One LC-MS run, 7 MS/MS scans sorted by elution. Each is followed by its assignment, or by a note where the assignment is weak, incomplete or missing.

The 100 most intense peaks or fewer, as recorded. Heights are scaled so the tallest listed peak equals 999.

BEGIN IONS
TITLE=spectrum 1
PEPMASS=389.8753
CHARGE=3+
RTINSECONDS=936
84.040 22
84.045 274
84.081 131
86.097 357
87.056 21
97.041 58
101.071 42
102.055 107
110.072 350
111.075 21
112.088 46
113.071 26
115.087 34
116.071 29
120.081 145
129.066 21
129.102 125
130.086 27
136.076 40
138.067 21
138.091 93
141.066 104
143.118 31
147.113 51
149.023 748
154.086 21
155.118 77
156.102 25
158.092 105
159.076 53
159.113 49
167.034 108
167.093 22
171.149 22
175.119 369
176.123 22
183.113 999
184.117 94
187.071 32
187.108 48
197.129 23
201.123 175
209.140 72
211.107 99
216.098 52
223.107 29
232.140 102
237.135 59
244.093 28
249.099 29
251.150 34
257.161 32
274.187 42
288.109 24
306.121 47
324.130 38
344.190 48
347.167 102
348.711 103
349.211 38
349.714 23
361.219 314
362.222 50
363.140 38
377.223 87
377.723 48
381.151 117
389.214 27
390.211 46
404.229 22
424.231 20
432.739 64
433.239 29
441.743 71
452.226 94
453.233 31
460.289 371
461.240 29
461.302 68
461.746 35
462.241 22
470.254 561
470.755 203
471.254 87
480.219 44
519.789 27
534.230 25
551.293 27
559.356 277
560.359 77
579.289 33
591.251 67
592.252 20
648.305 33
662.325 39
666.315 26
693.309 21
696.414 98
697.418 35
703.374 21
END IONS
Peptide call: EVGE[Carbamidomethyl]HVVSVR (0.65); or EVGEH[Carbamidomethyl]VVSVR (0.05)
The site of the modification is ambiguous.
Fragment assignments, taking the likeliest candidate:
175.119  y1
274.187  y2
361.219  y3
460.289  y4
559.356  y5
696.414  y6
348.711  y6++
441.743  y7++
470.254  y8++
519.789  y9++
158.092  y1-NH3
257.161  y2-NH3
344.190  y3-NH3
432.739  y7-H2O++
211.107  b2-H2O
591.251  b5-H2O
102.055  a1
201.123  a2
363.140  internal GE[Carbamidomethyl]H-H2O
381.151  internal GE[Carbamidomethyl]H
480.219  internal VGE[Carbamidomethyl]H
84.045  immonium E-H2O
110.072  immonium H
112.088  immonium R-NH3
111.075  immonium H isotope
176.123  y1 isotope
349.211  y6++ isotope
349.714  y6++ 2nd isotope
362.222  y3 isotope
433.239  y7-H2O++ isotope
470.755  y8++ isotope
471.254  y8++ 2nd isotope
560.359  y5 isotope
592.252  b5-H2O isotope
697.418  y6 isotope

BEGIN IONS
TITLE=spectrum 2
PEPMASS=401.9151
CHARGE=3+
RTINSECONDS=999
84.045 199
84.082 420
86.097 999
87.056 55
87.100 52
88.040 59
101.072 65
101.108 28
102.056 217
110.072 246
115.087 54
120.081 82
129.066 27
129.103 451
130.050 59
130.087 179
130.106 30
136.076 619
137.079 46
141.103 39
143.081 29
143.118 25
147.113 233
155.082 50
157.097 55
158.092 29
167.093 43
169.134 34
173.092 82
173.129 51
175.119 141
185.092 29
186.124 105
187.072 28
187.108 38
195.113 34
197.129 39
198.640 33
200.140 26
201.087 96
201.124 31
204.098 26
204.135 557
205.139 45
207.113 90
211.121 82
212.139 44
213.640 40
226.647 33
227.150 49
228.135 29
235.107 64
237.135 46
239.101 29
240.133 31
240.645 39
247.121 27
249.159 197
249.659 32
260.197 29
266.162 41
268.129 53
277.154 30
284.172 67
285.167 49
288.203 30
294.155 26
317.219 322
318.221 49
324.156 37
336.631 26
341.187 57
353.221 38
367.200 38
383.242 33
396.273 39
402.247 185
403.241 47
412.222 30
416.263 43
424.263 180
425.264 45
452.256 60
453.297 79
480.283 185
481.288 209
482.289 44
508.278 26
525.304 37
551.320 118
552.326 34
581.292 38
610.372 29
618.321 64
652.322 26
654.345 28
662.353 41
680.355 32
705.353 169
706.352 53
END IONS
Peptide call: unassigned

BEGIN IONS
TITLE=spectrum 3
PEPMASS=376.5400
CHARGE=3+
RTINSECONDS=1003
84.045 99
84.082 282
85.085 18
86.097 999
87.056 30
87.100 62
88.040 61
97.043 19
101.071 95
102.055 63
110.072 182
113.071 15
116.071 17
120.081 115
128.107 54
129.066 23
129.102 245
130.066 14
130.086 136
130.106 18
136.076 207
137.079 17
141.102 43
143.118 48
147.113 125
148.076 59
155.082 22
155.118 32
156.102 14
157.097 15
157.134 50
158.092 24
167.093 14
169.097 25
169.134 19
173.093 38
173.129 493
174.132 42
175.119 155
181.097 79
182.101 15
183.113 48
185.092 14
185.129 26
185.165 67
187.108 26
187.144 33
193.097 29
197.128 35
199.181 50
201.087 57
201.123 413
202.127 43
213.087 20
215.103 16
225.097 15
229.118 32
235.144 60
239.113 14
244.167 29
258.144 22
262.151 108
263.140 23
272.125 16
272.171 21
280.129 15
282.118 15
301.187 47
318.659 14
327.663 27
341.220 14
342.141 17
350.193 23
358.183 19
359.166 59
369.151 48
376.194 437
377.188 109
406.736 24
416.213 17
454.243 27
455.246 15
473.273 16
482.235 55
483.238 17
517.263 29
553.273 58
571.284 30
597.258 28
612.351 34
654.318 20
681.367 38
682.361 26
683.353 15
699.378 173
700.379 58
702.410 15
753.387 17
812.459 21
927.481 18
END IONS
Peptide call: TVDLSSH[Carbamidomethyl]LAK (0.65)
Fragment assignments:
147.113  y1
612.351  y5
699.378  y6
350.193  y6++
812.459  y7
406.736  y7++
927.481  y8
201.123  b2
129.102  y1-H2O
130.086  y1-NH3
681.367  y6-H2O
682.361  y6-NH3
183.113  b2-H2O
173.129  a2
157.134  internal LA-CO
185.129  internal LA
187.108  internal VD-CO
215.103  internal VD
229.118  internal DL
282.118  internal SH[Carbamidomethyl]
369.151  internal SSH[Carbamidomethyl]
482.235  internal LSSH[Carbamidomethyl]
84.082  immonium K-NH3
86.097  immonium L/I
88.040  immonium D
110.072  immonium H
85.085  immonium K-NH3 isotope
87.100  immonium L/I isotope
130.106  y1-H2O isotope
174.132  a2 isotope
202.127  b2 isotope
483.238  internal LSSH[Carbamidomethyl] isotope
700.379  y6 isotope

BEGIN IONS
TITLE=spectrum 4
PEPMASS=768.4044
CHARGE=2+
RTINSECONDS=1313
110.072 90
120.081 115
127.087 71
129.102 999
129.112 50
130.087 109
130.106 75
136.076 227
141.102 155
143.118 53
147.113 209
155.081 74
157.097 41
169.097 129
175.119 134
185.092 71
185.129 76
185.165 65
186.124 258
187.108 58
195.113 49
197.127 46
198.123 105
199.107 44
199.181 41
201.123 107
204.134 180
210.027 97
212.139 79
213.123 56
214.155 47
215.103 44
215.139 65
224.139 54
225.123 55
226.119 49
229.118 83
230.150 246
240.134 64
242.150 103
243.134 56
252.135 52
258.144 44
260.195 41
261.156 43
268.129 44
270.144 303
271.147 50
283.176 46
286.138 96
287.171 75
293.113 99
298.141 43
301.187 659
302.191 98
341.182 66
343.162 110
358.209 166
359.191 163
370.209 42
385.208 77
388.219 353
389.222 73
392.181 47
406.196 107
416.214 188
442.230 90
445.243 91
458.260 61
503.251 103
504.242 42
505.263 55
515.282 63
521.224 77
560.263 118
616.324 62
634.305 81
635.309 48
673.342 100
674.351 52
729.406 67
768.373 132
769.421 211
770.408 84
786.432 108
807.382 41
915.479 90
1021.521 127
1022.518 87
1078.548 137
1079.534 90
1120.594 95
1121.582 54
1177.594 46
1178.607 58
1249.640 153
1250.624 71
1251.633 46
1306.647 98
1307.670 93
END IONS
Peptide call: none found

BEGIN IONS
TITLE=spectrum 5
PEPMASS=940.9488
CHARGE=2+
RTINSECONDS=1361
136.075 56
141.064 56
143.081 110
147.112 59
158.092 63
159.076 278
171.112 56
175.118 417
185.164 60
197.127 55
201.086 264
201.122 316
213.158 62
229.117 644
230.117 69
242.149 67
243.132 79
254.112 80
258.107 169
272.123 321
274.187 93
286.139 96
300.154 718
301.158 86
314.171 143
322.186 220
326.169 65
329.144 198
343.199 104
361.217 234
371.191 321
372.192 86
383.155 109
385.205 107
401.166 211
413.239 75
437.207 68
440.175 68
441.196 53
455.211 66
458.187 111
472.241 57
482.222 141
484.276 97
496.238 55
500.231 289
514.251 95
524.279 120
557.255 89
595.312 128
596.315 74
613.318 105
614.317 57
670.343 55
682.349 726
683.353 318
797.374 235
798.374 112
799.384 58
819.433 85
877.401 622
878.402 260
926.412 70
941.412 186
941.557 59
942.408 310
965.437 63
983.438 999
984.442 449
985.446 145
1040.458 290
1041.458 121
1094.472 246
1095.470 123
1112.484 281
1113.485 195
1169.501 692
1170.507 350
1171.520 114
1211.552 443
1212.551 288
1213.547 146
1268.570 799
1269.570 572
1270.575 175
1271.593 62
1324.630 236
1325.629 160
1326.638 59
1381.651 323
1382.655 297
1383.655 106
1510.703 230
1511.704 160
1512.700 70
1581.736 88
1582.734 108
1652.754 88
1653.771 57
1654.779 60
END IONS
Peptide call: VEAAEIVE[Carbamidomethyl]GEDSAYSVR (0.65); or VEAAEIVEGE[Carbamidomethyl]DSAYSVR (0.10)
The site of the modification is ambiguous.
Fragment assignments, taking the likeliest candidate:
175.118  y1
274.187  y2
361.217  y3
524.279  y4
595.312  y5
682.349  y6
797.374  y7
926.412  y8
983.438  y9
1169.501  y10
1268.570  y11
1381.651  y12
1510.703  y13
1581.736  y14
1652.754  y15
229.117  b2
300.154  b3
371.191  b4
500.231  b5
613.318  b6
158.092  y1-NH3
965.437  y9-H2O
482.222  b5-H2O
201.122  a2
472.241  a5
141.064  internal SA-H2O
143.081  internal AA
159.076  internal SA
185.164  internal IV-CO
201.086  internal EA
213.158  internal IV
243.132  internal EI
254.112  internal EAA-H2O
272.123  internal EAA
286.139  internal VE[Carbamidomethyl]
314.171  internal AEI
385.205  internal AAEI
401.166  internal EAAE
413.239  internal AEIV
136.075  immonium Y
301.158  b3 isotope
372.192  b4 isotope
596.315  y5 isotope
614.317  b6 isotope
683.353  y6 isotope
798.374  y7 isotope
799.384  y7 2nd isotope
984.442  y9 isotope
985.446  y9 2nd isotope
1170.507  y10 isotope
1171.520  y10 2nd isotope
1269.570  y11 isotope
1270.575  y11 2nd isotope
1382.655  y12 isotope
1383.655  y12 2nd isotope
1511.704  y13 isotope
1512.700  y13 2nd isotope
1582.734  y14 isotope
1653.771  y15 isotope
1654.779  y15 2nd isotope

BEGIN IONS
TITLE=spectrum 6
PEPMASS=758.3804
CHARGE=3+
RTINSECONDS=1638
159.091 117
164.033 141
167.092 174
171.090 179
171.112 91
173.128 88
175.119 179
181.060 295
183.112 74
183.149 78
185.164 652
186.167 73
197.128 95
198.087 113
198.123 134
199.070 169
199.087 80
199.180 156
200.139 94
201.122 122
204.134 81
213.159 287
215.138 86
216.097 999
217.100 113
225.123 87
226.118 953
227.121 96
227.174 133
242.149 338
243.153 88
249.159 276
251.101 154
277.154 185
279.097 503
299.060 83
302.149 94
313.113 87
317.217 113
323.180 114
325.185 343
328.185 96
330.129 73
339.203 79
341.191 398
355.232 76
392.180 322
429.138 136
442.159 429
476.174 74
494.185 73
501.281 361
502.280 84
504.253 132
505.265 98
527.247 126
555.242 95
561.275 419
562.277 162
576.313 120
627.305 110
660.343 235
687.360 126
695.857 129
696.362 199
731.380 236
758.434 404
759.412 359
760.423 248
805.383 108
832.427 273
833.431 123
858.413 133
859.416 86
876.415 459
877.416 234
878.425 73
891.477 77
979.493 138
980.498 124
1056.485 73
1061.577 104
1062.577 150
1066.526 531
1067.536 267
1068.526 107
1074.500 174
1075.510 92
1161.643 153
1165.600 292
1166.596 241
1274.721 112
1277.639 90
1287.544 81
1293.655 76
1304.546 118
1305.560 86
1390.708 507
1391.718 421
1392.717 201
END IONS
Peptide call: SQYDYILPQVSFTAVGYH[Carbamidomethyl]K (0.45); or SQYDYILPQVSFTAVGYHK[Carbamidomethyl] (0.25)
The site of the modification is ambiguous.
Fragment assignments, taking the likeliest candidate:
341.191  y2
504.253  y3
561.275  y4
660.343  y5
731.380  y6
832.427  y7
979.493  y8
1066.526  y9
1165.600  y10
1293.655  y11
1390.708  y12
695.857  y12++
216.097  b2
494.185  b4
323.180  y2-H2O
198.087  b2-H2O
199.070  b2-NH3
476.174  b4-H2O
325.185  internal PQV
339.203  internal LPQ
392.180  internal DYI
442.159  internal YDY
505.265  internal DYIL
555.242  internal YDYI
217.100  b2 isotope
562.277  y4 isotope
696.362  y12++ isotope
833.431  y7 isotope
980.498  y8 isotope
1067.536  y9 isotope
1166.596  y10 isotope
1391.718  y12 isotope
1392.717  y12 2nd isotope

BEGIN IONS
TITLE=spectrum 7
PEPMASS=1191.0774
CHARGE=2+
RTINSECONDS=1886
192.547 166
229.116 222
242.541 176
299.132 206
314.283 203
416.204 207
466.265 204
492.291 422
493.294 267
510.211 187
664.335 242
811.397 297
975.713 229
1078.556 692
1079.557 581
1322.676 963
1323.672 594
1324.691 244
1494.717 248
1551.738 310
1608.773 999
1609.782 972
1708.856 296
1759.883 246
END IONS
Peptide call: VEESTQVGGD[Carbamidomethyl]PFPAVFGDFLGR (0.35)
Fragment assignments:
492.291  y4
664.335  y6
811.397  y7
1078.556  y10
1322.676  y12
1494.717  y13
1551.738  y14
1608.773  y15
229.116  b2
493.294  y4 isotope
1079.557  y10 isotope
1323.672  y12 isotope
1609.782  y15 isotope

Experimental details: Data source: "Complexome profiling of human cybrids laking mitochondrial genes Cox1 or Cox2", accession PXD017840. This one is from Homo sapiens. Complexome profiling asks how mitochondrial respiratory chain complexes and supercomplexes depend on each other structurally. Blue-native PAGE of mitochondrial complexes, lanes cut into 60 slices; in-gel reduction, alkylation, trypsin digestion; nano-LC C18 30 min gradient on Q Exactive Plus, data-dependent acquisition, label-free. Sample details: run type: fraction series; strain: 143B osteosarcoma-derived cybrid; genotype: lacking mitochondrial MT-CO1 (Cox1); extract: blue-native gel slice, in-gel tryptic digest; fraction: 30. For digestion, trypsin was used. Peptide fragmentation: HCD.